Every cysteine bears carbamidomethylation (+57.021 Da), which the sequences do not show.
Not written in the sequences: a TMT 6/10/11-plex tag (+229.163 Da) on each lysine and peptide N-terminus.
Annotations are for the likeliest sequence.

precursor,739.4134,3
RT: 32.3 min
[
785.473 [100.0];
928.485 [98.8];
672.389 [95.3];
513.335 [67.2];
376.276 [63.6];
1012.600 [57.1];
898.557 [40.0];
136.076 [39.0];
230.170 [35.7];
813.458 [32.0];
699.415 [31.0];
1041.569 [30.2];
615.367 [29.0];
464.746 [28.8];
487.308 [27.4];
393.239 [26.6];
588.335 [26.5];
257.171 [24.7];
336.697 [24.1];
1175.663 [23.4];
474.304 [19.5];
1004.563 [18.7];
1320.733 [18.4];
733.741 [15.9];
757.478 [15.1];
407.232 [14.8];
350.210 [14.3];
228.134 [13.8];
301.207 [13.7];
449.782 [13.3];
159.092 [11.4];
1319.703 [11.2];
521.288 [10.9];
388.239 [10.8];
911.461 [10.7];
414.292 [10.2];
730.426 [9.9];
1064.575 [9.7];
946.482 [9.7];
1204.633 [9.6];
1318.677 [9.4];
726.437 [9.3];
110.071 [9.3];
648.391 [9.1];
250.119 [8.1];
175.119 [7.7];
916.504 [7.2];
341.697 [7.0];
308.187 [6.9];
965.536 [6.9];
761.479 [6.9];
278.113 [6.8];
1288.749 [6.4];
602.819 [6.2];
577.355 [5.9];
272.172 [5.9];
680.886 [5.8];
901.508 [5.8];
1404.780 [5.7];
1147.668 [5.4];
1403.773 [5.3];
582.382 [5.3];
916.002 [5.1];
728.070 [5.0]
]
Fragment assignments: 376.276: y1; 513.335: y2; 257.171: y2 2+; 699.415: y3; 350.210: y3 2+; 813.458: y4; 407.232: y4 2+; 388.239: b2; 487.308: b3; 615.367: b4; 672.389: b5; 785.473: b6; 898.557: b7; 1012.600: b8; 1175.663: b9; 1288.749: b10; 341.697: y3-NH3 2+; 757.478: a6; 1147.668: a9; 228.134: int(VQ); 250.119: int(NY-CO); 278.113: int(NY); 110.071: imm H; 136.076: imm Y; 159.092: imm W; 230.170: tag ion
Candidates:
  SAVQGLLNYINNWHK isolated at M+1: 90%
Monoisotopic mass: 2214.2315 Da
Share of listed intensity explained: 60%
Backbone bonds with an ion: 13 of 14
Measured neutral mass: 2215.218 Da (M+1 peak)

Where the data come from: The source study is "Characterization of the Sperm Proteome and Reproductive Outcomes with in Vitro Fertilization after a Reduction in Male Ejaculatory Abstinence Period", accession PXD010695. organism=Homo sapiens. Experimental condition: material: sperm from semen; clinical group: normal. The peptides come from proteins digested with trypsin. Acquisition details: instrument Orbitrap Fusion, fragmentation HCD.